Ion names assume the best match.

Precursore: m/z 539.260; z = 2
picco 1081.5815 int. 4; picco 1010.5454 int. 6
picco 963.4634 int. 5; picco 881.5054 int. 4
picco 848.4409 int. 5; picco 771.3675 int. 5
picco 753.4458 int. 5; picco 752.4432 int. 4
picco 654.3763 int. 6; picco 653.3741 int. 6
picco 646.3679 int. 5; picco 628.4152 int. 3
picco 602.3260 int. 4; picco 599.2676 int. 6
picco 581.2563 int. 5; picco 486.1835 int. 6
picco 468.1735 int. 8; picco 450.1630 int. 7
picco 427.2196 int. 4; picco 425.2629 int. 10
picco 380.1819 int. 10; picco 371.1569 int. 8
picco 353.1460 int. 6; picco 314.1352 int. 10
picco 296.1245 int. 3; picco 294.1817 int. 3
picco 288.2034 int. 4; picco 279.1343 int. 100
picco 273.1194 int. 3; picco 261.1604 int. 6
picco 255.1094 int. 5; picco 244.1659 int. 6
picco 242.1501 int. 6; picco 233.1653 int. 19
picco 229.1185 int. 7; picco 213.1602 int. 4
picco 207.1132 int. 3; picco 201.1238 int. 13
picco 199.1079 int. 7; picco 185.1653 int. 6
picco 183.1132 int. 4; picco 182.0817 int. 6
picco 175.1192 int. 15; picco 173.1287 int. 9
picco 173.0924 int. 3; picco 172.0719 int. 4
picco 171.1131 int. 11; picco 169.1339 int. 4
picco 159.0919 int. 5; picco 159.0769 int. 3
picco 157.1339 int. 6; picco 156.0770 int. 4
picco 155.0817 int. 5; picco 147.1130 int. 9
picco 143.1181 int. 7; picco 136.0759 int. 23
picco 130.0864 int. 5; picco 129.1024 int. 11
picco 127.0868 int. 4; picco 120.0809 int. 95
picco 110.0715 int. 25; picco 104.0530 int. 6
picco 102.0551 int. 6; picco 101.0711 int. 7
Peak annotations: 182.0817 (y1+), 279.1343 (y2+), 380.1819 (y3+), 371.1569 (b4+), 486.1835 (b5+), 599.2676 (b6+), 353.1460 (b4-H2O+), 468.1735 (b5-H2O+), 581.2563 (b6-H2O+), 296.1245 (internal PTD-H2O), 314.1352 (internal PTD), 427.2196 (internal PTDL), 136.0759 (imm(Y))
Candidate: DGPTDLVTPY
Posterior probability: 0.99
Modified residues: none
Chemical formula: C48H72N10O18
Calculated monoisotopic mass: 1076.5026 Da
Explained intensity: 32%
Bond coverage: 6 of 9
Termini: one end was not made by the enzyme
Order not fixed by the main ion series: D1-T4

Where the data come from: The digest was prepared with trypsin. Peptide fragmentation: HCD.